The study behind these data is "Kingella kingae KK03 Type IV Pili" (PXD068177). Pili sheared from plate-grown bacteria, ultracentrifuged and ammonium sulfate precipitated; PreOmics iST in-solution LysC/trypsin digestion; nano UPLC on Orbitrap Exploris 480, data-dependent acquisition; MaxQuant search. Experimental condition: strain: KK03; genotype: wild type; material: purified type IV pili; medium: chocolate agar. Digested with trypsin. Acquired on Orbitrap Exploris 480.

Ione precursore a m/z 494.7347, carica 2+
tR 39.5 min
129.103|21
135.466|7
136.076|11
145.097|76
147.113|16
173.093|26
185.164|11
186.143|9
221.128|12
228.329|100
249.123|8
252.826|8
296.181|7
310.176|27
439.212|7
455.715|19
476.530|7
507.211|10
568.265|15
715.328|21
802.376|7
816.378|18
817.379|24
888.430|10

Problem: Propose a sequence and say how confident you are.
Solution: TATFEEYK 99%

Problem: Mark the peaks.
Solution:
- 145.097: a2
- 310.176: y2
- 173.093: b2
- 129.103: y1-H2O
- 715.328: y5
- 816.378: y6
- 147.113: y1
- 568.265: y4
- 221.128: internal-TF-CO
- 136.076: imm Y
- 507.211: internal-TFEE
- 249.123: internal-TF
- 439.212: y3

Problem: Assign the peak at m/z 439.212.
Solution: m/z 439.212, ion y3, the last 3 residues (EYK), charge 1+.

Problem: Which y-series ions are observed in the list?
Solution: y1, y2, y3, y4, y5 and y6.

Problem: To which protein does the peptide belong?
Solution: Lipoprotein (NCTC10529_01598, A0AAX2J668), residues 37 to 44.

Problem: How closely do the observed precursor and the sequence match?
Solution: A theoretical m/z of 494.7347 puts the error at -0.1 ppm.